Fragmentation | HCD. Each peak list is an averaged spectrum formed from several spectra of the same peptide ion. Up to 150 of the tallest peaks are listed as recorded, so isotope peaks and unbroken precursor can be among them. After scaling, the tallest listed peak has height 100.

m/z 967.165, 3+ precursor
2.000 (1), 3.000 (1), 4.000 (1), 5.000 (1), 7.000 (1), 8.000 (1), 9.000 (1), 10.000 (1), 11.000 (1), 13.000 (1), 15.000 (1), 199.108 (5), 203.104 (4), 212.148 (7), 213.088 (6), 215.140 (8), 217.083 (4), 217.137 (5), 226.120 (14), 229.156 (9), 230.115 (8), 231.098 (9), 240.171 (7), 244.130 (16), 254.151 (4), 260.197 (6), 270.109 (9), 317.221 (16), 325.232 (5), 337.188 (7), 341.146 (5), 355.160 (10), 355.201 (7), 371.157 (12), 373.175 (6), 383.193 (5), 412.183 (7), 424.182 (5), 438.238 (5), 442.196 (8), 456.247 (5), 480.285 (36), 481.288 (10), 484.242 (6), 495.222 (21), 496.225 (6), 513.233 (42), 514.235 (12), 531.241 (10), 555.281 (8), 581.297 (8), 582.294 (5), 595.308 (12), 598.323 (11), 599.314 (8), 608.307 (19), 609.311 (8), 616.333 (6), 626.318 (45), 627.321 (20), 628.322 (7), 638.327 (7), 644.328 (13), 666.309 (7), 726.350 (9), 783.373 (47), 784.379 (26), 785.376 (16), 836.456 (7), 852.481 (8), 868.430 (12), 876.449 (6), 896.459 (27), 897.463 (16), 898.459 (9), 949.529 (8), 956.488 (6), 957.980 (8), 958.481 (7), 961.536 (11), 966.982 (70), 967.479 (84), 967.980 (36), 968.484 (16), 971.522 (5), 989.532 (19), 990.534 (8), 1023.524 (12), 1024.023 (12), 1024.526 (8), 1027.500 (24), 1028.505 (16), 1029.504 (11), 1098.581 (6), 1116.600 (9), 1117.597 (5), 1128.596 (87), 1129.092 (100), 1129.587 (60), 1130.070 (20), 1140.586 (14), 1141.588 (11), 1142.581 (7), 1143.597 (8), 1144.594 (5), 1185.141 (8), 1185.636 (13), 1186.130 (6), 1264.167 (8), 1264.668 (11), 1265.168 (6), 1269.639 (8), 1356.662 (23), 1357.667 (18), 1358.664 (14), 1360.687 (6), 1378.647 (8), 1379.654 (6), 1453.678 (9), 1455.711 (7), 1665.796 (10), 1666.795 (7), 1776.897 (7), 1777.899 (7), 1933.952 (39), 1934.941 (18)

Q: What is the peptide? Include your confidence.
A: AATEGTIPLIPGISTVSELMLGMDYGLK with a sodium ion in place of a proton (+21.982 Da); the site is not settled
Confidence: 99%
Other possibilities: none

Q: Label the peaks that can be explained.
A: TE-CO internal 203.104; TE-H2O internal 213.088; TI internal 215.140; b3-H2O 226.120; TE internal 231.098; b3 244.130; y2 260.197; y3 317.221; b4-H2O 355.160; PGIS internal 355.201; b4 373.175; b5-H2O 412.183; PGIST internal 456.247; y4 480.285; y4 isotope 481.288; b6-H2O 513.233; b6-H2O isotope 514.235; b6 531.241; y5 595.308; a7 616.333; b7-H2O 626.318; b7-H2O isotope 627.321; b7-H2O 2nd isotope 628.322; b7 644.328; y6 726.350; y7 783.373; y7 isotope 784.379; y7 2nd isotope 785.376; b9-H2O 836.456; y8 896.459; y8 isotope 897.463; y8 2nd isotope 898.459; b10-H2O 949.529; y18-H2O++ 957.980; y18-H2O++ isotope 958.481; y19++ 1023.524; y19++ isotope 1024.023; y19++ 2nd isotope 1024.526; y9 1027.500; y9 isotope 1028.505; y9 2nd isotope 1029.504; y21++ 1128.596; y21++ isotope 1129.092; y21++ 2nd isotope 1129.587; y21++ 3rd isotope 1130.070; y10 1140.586; y10 isotope 1141.588; y10 2nd isotope 1142.581; y10 3rd isotope 1143.597; y22++ 1185.141; y22++ isotope 1185.636; y22++ 2nd isotope 1186.130; y24++ 1264.167; y24++ isotope 1264.668; y24++ 2nd isotope 1265.168; y12 1378.647; y12 isotope 1379.654; y15 1665.796; y15 isotope 1666.795

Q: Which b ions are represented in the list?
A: b3, b4, b6 and b7.